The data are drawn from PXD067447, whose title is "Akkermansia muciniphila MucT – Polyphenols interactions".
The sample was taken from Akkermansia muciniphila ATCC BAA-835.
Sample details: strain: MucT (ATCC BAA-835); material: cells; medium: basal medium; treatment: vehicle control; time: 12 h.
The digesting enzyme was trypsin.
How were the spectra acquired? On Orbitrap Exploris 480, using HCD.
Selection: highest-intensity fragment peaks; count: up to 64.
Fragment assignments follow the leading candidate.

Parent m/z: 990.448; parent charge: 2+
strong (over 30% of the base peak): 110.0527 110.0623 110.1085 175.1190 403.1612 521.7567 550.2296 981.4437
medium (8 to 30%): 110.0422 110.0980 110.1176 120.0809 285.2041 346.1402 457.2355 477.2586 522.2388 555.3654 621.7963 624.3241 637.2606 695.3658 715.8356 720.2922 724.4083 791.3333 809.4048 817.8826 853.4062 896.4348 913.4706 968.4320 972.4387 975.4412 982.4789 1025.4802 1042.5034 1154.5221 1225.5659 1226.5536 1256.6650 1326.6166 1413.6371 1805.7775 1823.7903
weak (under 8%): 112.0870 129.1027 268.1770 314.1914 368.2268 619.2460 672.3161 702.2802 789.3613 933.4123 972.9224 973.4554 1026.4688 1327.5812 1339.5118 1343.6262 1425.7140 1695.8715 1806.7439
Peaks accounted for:
981.4437 → p-18^2
403.1612 → b4
175.1190 → y1
550.2296 → b5
521.7567 → y8^2
1154.5221 → y9-17
346.1402 → b3
1025.4802 → y8-17
1413.6371 → y12-17
1225.5659 → y10-17
896.4348 → y7-17
913.4706 → y7
120.0809 → immonium F
1326.6166 → y11-17
791.3333 → b8-18
637.2606 → b6
809.4048 → y6-17
720.2922 → b7-18
477.2586 → y3-17
715.8356 → y12^2
853.4062 → y15^2
624.3241 → y4-17
621.7963 → y10^2
1805.7775 → b16
1042.5034 → y8
695.3658 → y5-17
817.8826 → y14^2
672.3161 → y11^2
619.2460 → b6-18
112.0870 → immonium R-17
314.1914 → y2-17
1343.6262 → y11
Plausible peptides:
1) (pyro)-QYAGFSTAEESNAFYRR (confidence 99%)
PTMs: cyclisation to pyroglutamate on the N-terminus
Calculated monoisotopic mass: 1978.8810 Da
Intensity explained: 53%
Source protein: methylmalonyl-CoA mutase (Amuc_1983, B2UNS8)
Protein positions: 79-95
Protein's organism: Akkermansia muciniphila
Residues the ladder does not order: Q1-Y2, A8-E9, S11-R16
Probable co-eluting peptide: KRPLNDLQEMAEGLPIR [z=2] - b2 285.2041, y5 555.3654, b6 724.4083, y11 1256.6650, b12 1425.7140, y15 1695.8715